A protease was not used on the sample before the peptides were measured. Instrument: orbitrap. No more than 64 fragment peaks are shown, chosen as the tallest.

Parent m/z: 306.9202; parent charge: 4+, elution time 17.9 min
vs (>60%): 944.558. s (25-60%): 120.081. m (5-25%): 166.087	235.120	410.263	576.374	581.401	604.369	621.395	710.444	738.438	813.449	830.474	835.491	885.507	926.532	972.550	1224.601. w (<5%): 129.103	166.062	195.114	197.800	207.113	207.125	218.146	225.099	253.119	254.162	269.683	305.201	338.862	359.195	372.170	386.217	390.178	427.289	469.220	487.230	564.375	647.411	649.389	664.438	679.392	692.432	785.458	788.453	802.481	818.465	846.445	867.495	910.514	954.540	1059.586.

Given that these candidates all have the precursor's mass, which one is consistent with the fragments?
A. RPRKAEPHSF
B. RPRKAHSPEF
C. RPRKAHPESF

It's A: RPRKAEPHSF. The matched b and y ions number 12 for A, 6 for B and 8 for C.

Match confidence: 0.99
Fragment ions:
120.081 → F immonium
166.087 → y1
253.119 → y2
254.162 → b2
269.683 → b4²⁺
305.201 → b5²⁺
372.170 → y3-H2O
390.178 → y3
410.263 → b3
469.220 → y4-H2O
487.230 → y4
679.392 → internal PRKAEP
710.444 → a6
738.438 → b6
818.465 → b7-NH3
835.491 → b7
944.558 → a8
954.540 → b8-H2O
972.550 → b8
1059.586 → b9